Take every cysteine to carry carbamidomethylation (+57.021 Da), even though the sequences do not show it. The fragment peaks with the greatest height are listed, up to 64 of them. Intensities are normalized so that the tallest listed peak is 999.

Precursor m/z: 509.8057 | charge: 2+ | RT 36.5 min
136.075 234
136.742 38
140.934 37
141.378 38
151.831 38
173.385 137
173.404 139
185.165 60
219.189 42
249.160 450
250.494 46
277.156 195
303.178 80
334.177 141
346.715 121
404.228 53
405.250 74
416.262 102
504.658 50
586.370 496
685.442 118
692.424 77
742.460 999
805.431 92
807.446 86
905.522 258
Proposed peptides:
1. LYGVGLLGAR | secure
Formula: C47H79N13O12 | Precursor mass error: -0.3 ppm | Backbone bonds with an ion: 6 of 9 | Protein: Hydrogenase-4 component B (hyfB3, A0A0D8FR97) | Residues: 438-447 | Measured neutral mass: 1017.597 Da | Residues the ladder does not order: G5-L6, G8-R10
Peak identities: 136.075 [Imm-Y] | 249.160 [a2] | 277.156 [b2] | 303.178 [y3] | 334.177 [b3] | 416.262 [y4] | 586.370 [y6] | 685.442 [y7] | 742.460 [y8] | 905.522 [y9]

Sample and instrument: Source organism: Ferrimicrobium acidiphilum DSM 19497. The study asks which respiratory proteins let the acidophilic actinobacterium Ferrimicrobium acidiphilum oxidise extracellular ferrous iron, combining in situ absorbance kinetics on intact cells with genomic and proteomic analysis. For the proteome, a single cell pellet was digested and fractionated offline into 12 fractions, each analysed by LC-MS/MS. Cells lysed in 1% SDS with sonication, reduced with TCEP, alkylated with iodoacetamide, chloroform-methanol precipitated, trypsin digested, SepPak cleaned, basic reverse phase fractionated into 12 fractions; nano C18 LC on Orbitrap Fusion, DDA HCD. Enzyme used for proteolysis: trypsin. Instrument: Orbitrap Fusion; fragmentation: HCD.